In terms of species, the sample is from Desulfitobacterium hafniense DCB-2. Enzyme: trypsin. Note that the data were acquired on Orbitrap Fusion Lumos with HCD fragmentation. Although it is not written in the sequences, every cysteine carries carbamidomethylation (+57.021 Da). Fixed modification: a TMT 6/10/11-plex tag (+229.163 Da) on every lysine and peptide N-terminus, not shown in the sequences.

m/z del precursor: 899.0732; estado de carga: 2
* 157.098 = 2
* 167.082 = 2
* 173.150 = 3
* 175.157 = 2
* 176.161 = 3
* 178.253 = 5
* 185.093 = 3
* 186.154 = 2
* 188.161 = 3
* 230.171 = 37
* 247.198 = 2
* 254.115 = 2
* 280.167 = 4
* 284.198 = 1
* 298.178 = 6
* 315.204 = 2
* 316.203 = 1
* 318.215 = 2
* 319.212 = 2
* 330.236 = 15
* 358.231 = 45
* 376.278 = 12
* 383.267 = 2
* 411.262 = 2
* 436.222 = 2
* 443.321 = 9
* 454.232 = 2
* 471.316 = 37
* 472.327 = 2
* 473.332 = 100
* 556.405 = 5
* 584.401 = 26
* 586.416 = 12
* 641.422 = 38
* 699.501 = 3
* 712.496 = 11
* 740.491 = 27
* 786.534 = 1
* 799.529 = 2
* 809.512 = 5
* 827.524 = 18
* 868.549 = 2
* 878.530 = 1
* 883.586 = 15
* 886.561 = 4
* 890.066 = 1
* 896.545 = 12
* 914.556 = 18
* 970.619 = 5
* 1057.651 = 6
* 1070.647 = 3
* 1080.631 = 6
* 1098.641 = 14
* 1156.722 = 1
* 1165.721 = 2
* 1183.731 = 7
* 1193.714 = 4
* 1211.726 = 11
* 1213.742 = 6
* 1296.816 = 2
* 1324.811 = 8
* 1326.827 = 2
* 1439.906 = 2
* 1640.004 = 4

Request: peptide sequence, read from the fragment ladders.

The precursor sits at m/z 899.0732 with charge 2+, so the neutral mass is 1796.132 Da.

Starting from water plus a proton (19.018), the y series reads from the C-terminus:
y1 376.278: +357.260 = K(+229.16)
y2 473.332: +97.054 = P
y3 586.416: +113.084 = L/I
y4 699.501: +113.085 = L/I
y5 786.534: +87.033 = S
y6 883.586: +97.052 = P
y7 970.619: +87.033 = S
y8 1057.651: +87.032 = S
y9 1156.722: +99.071 = V
y10 1213.742: +57.020 = G
y11 1326.827: +113.085 = L/I
y12 1439.906: +113.079 = L/I
What remains between the final y ion and the whole peptide (MH+)? 357.23 = Q with the terminal +229.16

Stepping through the b ions from the N-terminus, beginning from a proton (1.007):
b1 358.231: +357.224 = Q with the terminal +229.16
b2 471.316: +113.085 = L/I
b3 584.401: +113.085 = L/I
b4 641.422: +57.021 = G
b5 740.491: +99.069 = V
b6 827.524: +87.033 = S
b7 914.556: +87.032 = S
b9 1098.641: +184.085 = a mass that would fit P + S
b10 1211.726: +113.085 = L/I
b11 1324.811: +113.085 = L/I
MH+ - H2O - last b ion: 454.32 = a mass that would fit K(+229.16) + P

For the matched peptide, QLLGVSSPSLLPK, the calculated mass is 1796.118 Da. The masses do not tell L from I, so that choice is not read from the ladders.

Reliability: 99%
What each peak is: int GV (157.098); int SP-H2O (167.082); int SP (185.093); tag ion (230.171); int PSL-H2O (280.167); int LLG (284.198); int PSL (298.178); a1 (330.236); b1 (358.231); y1 (376.278); int LLGV (383.267); int PSLL (411.262); a2 (443.321); b2 (471.316); y2 (473.332); a3 (556.405); b3 (584.401); y3 (586.416); b4 (641.422); y4 (699.501); a5 (712.496); b5 (740.491); y5 (786.534); a6 (799.529); b6-H2O (809.512); b6 (827.524); y6 (883.586); a7 (886.561); p-H2O++ (890.066); b7-H2O (896.545); b7 (914.556); y7 (970.619); y8 (1057.651); a9 (1070.647); b9-H2O (1080.631); b9 (1098.641); y9 (1156.722); a10 (1183.731); b10-H2O (1193.714); b10 (1211.726); y10 (1213.742); a11 (1296.816); b11 (1324.811); y11 (1326.827); y12 (1439.906)